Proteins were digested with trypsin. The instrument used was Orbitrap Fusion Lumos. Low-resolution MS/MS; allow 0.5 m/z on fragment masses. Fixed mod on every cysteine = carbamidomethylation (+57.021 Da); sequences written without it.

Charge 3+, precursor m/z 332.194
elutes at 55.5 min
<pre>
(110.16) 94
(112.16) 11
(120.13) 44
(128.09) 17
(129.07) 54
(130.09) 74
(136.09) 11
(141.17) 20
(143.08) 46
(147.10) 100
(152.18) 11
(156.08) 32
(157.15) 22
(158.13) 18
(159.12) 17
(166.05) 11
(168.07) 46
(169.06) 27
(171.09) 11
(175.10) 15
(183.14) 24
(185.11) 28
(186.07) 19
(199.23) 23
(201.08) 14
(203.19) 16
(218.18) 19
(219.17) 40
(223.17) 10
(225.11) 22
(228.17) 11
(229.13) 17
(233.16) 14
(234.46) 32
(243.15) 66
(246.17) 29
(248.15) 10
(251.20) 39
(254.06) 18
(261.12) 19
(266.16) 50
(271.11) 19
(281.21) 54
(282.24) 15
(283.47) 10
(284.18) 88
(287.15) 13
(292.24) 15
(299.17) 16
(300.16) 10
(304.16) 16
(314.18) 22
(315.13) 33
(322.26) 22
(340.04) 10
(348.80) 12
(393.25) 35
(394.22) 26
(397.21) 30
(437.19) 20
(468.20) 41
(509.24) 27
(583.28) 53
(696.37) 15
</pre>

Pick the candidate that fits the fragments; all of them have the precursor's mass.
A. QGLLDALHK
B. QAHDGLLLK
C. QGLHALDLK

A.

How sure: 0.99
Peaks accounted for: 110.16 immonium H, 129.07 y(1)-H2O, 147.10 y(1), 168.07 b(2)-H2O, 199.23 y(3)(2+), 234.46 y(4)(2+), 266.16 y(2)-H2O, 271.11 a(3), 284.18 y(2), 292.24 y(5)(2+), 299.17 b(3), 348.80 y(6)(2+), 397.21 y(3), 468.20 y(4), 509.24 b(5)-H2O, 583.28 y(5), 696.37 y(6)